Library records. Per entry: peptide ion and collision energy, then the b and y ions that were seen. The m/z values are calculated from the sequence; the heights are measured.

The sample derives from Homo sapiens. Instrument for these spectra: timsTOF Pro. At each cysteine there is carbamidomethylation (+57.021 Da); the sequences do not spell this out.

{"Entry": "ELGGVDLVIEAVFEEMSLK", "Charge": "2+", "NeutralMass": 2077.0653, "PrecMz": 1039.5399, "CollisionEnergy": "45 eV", "peaks": [[260.20,100,"y2"],[347.23,79,"y3"],[357.18,54,"b4"],[571.27,43,"b6"],[684.36,30,"b7"],[736.35,50,"y6"],[783.42,37,"b8"],[883.42,12,"y7"],[896.51,37,"b9"],[982.49,17,"y8"],[1025.55,33,"b10"],[1053.53,11,"y9"],[1096.59,24,"b11"],[1182.57,6,"y10"],[1195.66,35,"b12"],[1295.66,52,"y11"],[1394.72,46,"y12"]]}

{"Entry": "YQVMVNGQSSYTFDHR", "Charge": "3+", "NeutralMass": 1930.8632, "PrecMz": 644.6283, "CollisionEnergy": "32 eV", "peaks": [[292.13,70,"b2"],[312.18,42,"y2"],[427.20,42,"y3"],[570.76,6,"y9(2+)"],[574.27,58,"y4"],[621.31,65,"b5"],[675.32,100,"y5"],[735.35,40,"b6"],[771.34,61,"y13(2+)"],[820.88,32,"y14(2+)"],[838.38,75,"y6"],[925.42,34,"y7"],[1012.45,42,"y8"],[1140.51,29,"y9"]]}

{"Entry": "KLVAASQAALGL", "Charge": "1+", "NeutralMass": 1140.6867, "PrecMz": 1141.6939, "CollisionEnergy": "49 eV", "peaks": [[483.33,20,"b5"],[570.36,44,"b6"],[659.37,40,"y7"],[698.42,69,"b7"],[769.46,65,"b8"],[801.45,22,"y9"],[840.49,77,"b9"],[953.58,100,"b10"],[1010.60,38,"b11"],[1013.60,39,"y11"]]}